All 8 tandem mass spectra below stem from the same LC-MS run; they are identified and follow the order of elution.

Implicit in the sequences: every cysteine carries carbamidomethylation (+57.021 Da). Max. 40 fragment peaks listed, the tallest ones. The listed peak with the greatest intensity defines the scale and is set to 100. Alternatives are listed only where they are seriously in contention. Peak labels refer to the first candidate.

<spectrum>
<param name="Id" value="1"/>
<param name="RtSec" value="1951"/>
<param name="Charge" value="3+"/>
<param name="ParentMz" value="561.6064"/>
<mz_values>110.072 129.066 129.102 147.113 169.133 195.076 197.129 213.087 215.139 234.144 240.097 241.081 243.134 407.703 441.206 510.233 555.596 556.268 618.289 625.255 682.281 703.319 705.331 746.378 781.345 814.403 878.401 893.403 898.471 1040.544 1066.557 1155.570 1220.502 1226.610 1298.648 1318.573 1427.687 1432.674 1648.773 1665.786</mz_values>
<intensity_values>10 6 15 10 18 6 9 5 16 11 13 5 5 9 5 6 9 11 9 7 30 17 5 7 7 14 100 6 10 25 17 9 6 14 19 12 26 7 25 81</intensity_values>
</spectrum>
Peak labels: y1 +K 147.113 | y2 +S 234.144 | y9 1040.544 | y10 +D 1155.570 | y11 +A 1226.610 | y1-H2O 129.102 | y4-NH3(2+) 215.139 | y13-NH3(2+) 705.331 | b2-NH3 240.097 | b5-H2O 510.233 | b6-H2O 625.255 | b11-NH3 1220.502 | b12-H2O 1318.573 | p-H2O(3+) 555.596 | Imm-H 110.072
Candidate: QQEAADAHDRDVLSK 90%
Calculated monoisotopic mass: 1681.8020 Da | Order not shown by the fragments: Q1-A4, A7-L13

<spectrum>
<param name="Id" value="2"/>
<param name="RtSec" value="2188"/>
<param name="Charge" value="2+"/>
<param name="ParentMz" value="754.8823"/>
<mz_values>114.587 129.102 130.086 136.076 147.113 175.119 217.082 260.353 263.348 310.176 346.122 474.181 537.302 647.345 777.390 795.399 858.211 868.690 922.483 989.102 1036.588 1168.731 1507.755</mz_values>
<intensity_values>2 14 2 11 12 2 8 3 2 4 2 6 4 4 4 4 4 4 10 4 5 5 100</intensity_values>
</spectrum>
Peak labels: y1 +K 147.113 | y2 +Y 310.176 | y5 +GVA 537.302 | y8 +KQE 922.483 | b2 +SE 217.082 | b3 +E 346.122 | b4 +Q 474.181 | y1-H2O 129.102 | y1-NH3 130.086 | Imm-Y 136.076
Candidate: SEEQLKQEGVAYK 99%
Calculated monoisotopic mass: 1507.7518 Da | Order not shown by the fragments: S1-E2, K6-E8, G9-A11

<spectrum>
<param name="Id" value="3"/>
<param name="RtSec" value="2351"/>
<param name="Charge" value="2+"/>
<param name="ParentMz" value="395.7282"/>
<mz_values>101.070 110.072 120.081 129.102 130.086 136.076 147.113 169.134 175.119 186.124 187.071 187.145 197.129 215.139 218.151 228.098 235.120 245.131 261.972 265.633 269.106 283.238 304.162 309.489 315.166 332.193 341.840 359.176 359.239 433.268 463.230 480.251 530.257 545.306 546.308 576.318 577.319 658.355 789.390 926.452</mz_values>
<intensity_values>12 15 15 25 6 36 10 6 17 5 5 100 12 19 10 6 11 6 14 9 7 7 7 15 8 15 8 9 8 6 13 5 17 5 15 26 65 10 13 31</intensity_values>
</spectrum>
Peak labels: y1 +K 147.113 | y2 +A 218.151 | y3 +N 332.193 | y4 +M 463.230 | y5 +L 576.318 | b2 +TI 215.139 | y1-H2O 129.102 | y1-NH3 130.086 | y3-NH3 315.166 | b2-H2O 197.129 | a2 187.145 | internal-LMN 359.176
Candidate: TILMNAK 99%
Calculated monoisotopic mass: 789.4419 Da | Order not shown by the fragments: T1-I2
Probably mixed in: YPHMKPEER/3 at m/z 396.19, with y1 175.119 | y2 304.162 | y4 530.257 | y5 658.355 | y6 789.390 | y7 926.452

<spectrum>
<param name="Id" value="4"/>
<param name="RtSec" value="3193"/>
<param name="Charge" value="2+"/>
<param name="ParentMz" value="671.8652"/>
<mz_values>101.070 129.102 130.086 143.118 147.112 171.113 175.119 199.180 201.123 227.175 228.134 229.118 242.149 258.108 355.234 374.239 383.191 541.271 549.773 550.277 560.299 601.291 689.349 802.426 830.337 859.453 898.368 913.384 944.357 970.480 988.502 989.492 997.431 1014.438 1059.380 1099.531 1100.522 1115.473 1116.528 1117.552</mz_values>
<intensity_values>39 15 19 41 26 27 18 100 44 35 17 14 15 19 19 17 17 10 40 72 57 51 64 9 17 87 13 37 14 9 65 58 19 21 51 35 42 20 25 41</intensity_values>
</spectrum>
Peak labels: y1 +K 147.112 | y3 +NL 374.239 | y5 +GE 560.299 | y6 +E 689.349 | y7 +L 802.426 | y8 +G 859.453 | y9 +E 988.502 | b2 +IL 227.175 | b3 +Q 355.234 | y1-H2O 129.102 | y1-NH3 130.086 | y9-H2O 970.480 | y10-NH3 1099.531 | y10-H2O(2+) 549.773 | a2 199.180 | internal-GL-CO 143.118 | internal-GL 171.113 | internal-NL 228.134 | internal-LQ 242.149 | internal-QE 258.108 | Imm-Q 101.070
Candidate: ILQEGLEGENLK 99%
Calculated monoisotopic mass: 1341.7140 Da | Order not shown by the fragments: G8-E9, N10-L11

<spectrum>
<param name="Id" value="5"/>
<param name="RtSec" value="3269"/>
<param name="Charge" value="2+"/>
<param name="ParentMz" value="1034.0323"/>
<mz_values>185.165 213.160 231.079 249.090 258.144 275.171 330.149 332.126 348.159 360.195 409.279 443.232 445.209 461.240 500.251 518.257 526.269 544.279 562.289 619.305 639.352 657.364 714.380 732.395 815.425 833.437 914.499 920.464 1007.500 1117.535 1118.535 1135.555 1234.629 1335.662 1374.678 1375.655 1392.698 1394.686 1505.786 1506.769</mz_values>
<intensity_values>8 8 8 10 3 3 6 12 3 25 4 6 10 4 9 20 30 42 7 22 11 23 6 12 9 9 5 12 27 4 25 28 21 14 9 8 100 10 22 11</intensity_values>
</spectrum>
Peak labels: y2 +QK 275.171 | y4 +NE 518.257 | y5 +T 619.305 | y8 +STL 920.464 | y9 +S 1007.500 | y10 +Q 1135.555 | y13 +GTV 1392.698 | y14 +I 1505.786 | b2 +LV 213.160 | b3 +M[+15.9949] 360.195 | b4 +T 461.240 | b5 +T 562.289 | b7 +IG 732.395 | b8 +T 833.437 | b12 1234.629 | b13 +T 1335.662 | y2-NH3 258.144 | y4-H2O 500.251 | y10-H2O 1117.535 | y10-NH3 1118.535 | y13-H2O 1374.678 | y13-NH3 1375.655 | b4-H2O 443.232 | b5-H2O 544.279 | b6-H2O 657.364 | b7-H2O 714.380 | b8-H2O 815.425 | b9-H2O 914.499 | a2 185.165 | internal-M[+15.9949]T-H2O 231.079 | internal-M[+15.9949]T 249.090 | internal-VM[+15.9949]T-H2O 330.149 | internal-VM[+15.9949]T 348.159
Candidate: LVM[+15.9949]TTIGTVQSSTLTNEQK 99%
Calculated monoisotopic mass: 2066.0565 Da | Order not shown by the fragments: L1-V2, N16-E17, Q18-K19

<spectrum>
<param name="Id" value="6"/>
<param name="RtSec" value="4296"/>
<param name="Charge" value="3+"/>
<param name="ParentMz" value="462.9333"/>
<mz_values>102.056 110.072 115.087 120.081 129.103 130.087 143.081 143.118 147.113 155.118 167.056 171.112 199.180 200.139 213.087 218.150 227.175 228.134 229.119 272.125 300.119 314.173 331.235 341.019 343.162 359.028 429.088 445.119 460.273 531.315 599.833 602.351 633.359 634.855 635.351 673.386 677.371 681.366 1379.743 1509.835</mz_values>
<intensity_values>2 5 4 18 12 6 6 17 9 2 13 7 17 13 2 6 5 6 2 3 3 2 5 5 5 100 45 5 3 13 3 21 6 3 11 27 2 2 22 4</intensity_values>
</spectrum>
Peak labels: y1 +K 147.113 | y2 +A 218.150 | y3 +L 331.235 | y4 +E 460.273 | y5 +A 531.315 | y6 +A 602.351 | y7 +A 673.386 | b2 +AV 171.112 | y1-H2O 129.103 | y1-NH3 130.087 | y2-H2O 200.139 | y12-H2O(2+) 599.833 | a2 143.118 | internal-AAE 272.125 | internal-AEL 314.173 | internal-AAAE 343.162 | Imm-E 102.056
Candidate: AVETSLLAAAELAK 99%
Calculated monoisotopic mass: 1385.7766 Da | Order not shown by the fragments: A1-V2, E3-L7

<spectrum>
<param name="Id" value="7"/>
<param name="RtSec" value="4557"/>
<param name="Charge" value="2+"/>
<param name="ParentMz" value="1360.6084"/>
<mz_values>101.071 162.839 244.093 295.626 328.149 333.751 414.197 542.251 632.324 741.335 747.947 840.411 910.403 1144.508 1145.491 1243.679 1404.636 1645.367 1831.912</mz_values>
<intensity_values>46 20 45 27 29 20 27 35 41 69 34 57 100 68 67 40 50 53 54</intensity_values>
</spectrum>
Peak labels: y5 632.324 | y7 +YD 910.403 | y9 +SF 1144.508 | y11 +PY 1404.636 | b4 414.197 | b7 +PTE 741.335 | b8 +V 840.411 | y19-NH3(2+) 1145.491 | internal-QD 244.093 | internal-PTE 328.149 | Imm-Q 101.071
Candidate: VAQDPTEVTNM[+15.9949]NPYSFYDELQDK 90%
Calculated monoisotopic mass: 2719.1959 Da | Order not shown by the fragments: V1-D4, P5-E7, T9-N12, P13-Y14, S15-F16, Y17-D18, E19-K23

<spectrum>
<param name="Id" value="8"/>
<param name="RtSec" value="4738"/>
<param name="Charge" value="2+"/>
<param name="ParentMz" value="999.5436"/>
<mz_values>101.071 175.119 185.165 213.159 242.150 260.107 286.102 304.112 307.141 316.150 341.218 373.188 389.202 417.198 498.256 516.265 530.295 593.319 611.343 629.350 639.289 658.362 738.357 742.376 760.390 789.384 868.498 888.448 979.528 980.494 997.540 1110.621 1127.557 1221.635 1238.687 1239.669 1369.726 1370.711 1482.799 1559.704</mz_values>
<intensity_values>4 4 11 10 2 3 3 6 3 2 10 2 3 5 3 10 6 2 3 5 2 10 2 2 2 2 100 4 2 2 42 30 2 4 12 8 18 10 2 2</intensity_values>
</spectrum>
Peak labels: y1 +R 175.119 | y6 658.362 | y8 +PL 868.498 | y9 +E 997.540 | y10 +L 1110.621 | y11 +Q 1238.687 | y12 +M 1369.726 | y13 +I 1482.799 | b2 +LV 213.159 | b5 +TSD 516.265 | b6 +I 629.350 | b7 +M 760.390 | b8 +Q 888.448 | y9-H2O 979.528 | b5-H2O 498.256 | b6-H2O 611.343 | b7-H2O 742.376 | a2 185.165 | internal-QL 242.150 | internal-MQ 260.107 | internal-TSD-H2O 286.102 | internal-TSD 304.112 | internal-SDI 316.150 | internal-IMQ 373.188 | internal-TSDI 417.198 | Imm-Q 101.071
Candidate: LVTSDIMQLEPLGANQIR 90%
Calculated monoisotopic mass: 1997.0616 Da | Order not shown by the fragments: L1-V2, T3-D5, P11-L12, G13-I17
Probably mixed in: VIQVSTDQFEIVNFACK/2 at m/z 999.51, with y2 307.141 | b3 341.218 | y5 639.289 | y6 738.357 | y9 1127.557

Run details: The sample is from Drosophila melanogaster. Protease: trypsin. For these measurements the instrument was Q Exactive.